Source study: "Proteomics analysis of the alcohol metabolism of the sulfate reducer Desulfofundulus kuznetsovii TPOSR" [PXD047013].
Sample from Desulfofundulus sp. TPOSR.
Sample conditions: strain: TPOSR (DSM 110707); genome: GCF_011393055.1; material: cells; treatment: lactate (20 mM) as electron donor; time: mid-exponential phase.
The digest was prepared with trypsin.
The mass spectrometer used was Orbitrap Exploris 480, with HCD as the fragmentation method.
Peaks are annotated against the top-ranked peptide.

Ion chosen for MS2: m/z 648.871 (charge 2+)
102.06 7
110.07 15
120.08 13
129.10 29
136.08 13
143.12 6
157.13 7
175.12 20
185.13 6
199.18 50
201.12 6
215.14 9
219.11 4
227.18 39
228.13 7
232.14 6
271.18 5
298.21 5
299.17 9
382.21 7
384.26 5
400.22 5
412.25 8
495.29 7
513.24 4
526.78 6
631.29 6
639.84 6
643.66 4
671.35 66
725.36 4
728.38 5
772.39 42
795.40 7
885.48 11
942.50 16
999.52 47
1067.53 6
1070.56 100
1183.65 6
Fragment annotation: 102.06: immonium E, 157.13: internal-LA-CO, 175.12: y1+, 185.13: internal-LA, 199.18: a2+, 215.14: internal-LT, 227.18: b2+, 228.13: internal-GGL, 232.14: y2+, 298.21: b3+, 299.17: internal-LAGG, 384.26: a5+, 412.25: b5+, 526.78: y11-H2O++, 671.35: y6+, 772.39: y7+, 885.48: y8+, 942.50: y9+, 999.52: y10+, 1070.56: y11+, 1183.65: y12+
Peptide: ILAGGLTPENVGR (99%)
Calculated monoisotopic mass: 1295.7197 Da; Matched intensity: 75%; From protein: N-(5'-phosphoribosyl)anthranilate isomerase (trpF, A0A1M6HGQ9); Residues: 152-164; Cleavage: one end was not made by the enzyme; Residues the ladder does not order: P8-V11